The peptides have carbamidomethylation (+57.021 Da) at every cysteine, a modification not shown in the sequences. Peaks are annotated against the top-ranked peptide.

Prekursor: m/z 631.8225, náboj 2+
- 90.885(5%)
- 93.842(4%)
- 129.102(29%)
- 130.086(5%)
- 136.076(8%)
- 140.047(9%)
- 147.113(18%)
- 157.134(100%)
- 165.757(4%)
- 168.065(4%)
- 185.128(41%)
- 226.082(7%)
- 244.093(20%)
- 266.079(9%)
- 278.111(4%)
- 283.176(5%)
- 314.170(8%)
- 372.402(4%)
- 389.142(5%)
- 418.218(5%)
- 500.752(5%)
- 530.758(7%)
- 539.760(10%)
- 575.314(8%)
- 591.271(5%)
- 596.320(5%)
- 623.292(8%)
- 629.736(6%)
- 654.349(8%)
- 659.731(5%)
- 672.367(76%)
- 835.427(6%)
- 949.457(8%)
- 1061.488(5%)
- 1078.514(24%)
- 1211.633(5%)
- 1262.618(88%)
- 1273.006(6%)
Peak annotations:
129.102  y1-18
130.086  y1-17
136.076  imm Y
147.113  y1
157.134  a2
185.128  b2
226.082  EN-18 internal
244.093  EN internal
278.111  NY internal
283.176  PGK internal
314.170  b3
418.218  y7^2
530.758  y9-18^2
539.760  y9^2
575.314  y5
591.271  b5
654.349  y6-18
672.367  y6
835.427  y7
1061.488  y9-17
1078.514  y9
Assignment: AIENYPGKNEK
P(correct): 99%
Cleavages seen: 6 of 10
Source protein: Tetraspanin (NEMVEDRAFT_v1g237037, A7S901)
Protein's organism: Nematostella vectensis
Residues the ladder does not order: A1-I2, G7-E10

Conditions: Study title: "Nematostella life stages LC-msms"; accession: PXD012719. The sample derives from Nematostella vectensis. Proteins were subjected to digestion with trypsin. Instrument = Q Exactive. Charge deconvolution was applied to those fragments whose charge was readable.